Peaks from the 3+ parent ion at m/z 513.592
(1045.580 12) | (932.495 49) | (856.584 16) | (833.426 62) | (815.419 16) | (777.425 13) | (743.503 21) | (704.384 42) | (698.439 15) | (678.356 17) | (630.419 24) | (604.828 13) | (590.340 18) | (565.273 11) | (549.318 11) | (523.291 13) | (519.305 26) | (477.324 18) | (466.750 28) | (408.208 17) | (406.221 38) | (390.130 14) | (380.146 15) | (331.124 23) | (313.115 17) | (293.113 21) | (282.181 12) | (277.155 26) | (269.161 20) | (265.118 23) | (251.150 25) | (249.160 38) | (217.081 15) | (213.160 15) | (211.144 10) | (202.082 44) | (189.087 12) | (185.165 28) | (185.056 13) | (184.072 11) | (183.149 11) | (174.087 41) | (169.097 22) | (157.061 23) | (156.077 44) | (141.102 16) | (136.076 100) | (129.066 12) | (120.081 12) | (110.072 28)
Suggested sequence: NSEYLVENALHLH
Conf.: confident
Chemical formula: C68H103N19O22; Theoretical neutral mass: 1537.7525 Da; Bond coverage: 11 of 12; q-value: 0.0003; Taxon: Mus musculus; Observed mass: 1537.754 Da; Peptide ends: one end was not made by the enzyme
Fragment ions: 110.072: imm H, 136.076: imm Y, 156.077: y_1, 174.087: a_2, 184.072: b_2-H2O, 185.056: b_2-NH3, 185.165: int. LV-CO, 189.087: int. SE-CO, 202.082: b_2, 213.160: int. LV, 217.081: int. SE, 249.160: int. YL-CO, 251.150: y_2-H2O, 265.118: int. EY-CO, 269.161: y_2, 277.155: int. YL, 293.113: int. EY, 313.115: b_3-H2O, 331.124: b_3, 380.146: int. SEY, 406.221: y_3, 408.208: y_7-H2O^2+, 466.750: y_8^2+, 519.305: y_4, 523.291: y_9^2+, 590.340: y_5, 604.828: y_10^2+, 704.384: y_6, 815.419: y_7-H2O, 833.426: y_7, 932.495: y_8, 1045.580: y_9

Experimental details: Sample: Mus musculus. Recorded for this sample: material: brain. Peptides were produced with trypsin as the protease. The peptides were measured on Q Exactive.